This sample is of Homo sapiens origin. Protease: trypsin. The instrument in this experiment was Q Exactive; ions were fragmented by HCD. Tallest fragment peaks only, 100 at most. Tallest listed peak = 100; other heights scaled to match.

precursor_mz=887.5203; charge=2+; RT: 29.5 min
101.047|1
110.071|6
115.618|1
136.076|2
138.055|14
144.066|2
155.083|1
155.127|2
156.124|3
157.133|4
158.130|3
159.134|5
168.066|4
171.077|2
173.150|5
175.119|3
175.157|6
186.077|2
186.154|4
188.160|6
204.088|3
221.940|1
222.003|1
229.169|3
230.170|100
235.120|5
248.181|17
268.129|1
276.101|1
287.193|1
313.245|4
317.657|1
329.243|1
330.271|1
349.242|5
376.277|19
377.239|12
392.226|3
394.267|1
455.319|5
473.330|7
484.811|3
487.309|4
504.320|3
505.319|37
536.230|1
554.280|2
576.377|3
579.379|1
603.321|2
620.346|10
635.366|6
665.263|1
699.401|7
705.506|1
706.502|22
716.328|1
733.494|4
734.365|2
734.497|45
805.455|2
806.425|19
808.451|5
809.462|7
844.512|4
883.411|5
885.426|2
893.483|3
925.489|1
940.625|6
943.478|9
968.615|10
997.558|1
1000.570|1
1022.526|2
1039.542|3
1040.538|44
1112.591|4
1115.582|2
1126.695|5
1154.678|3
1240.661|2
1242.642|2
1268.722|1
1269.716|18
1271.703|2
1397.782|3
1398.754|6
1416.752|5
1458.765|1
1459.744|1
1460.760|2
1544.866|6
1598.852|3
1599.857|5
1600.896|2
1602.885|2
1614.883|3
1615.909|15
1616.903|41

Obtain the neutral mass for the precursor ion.
(m/z − 1.00728) × 2 = 1773.026 Da.

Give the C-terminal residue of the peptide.
The residue is lysine (K).

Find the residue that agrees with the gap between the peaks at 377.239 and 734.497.
It works out to 357.258, which fits lysine (K) with a TMT 6/10/11-plex tag (residue mass 357.258).

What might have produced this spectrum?
(+229.16)-FK(+229.16)PHWDEK(+229.16)
Probability: 99%

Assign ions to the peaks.
y1 376.277
y2 505.319
y3 620.346
y4 806.425
y5 943.478
y6 1040.538
y7 1397.782
y7^2+ 699.401
b1 377.239
b2 734.497
b4 968.615
b4^2+ 484.811
b5 1154.678
b6 1269.716
b6^2+ 635.366
b7 1398.754
y2-18 487.309
y3-17 603.321
y6-18 1022.526
a1 349.242
a2 706.502
a5 1126.695
internal PH 235.120
internal K(+229.16)P 455.319
internal PHWD 536.230
imm. H 110.071
cleaved tag 230.170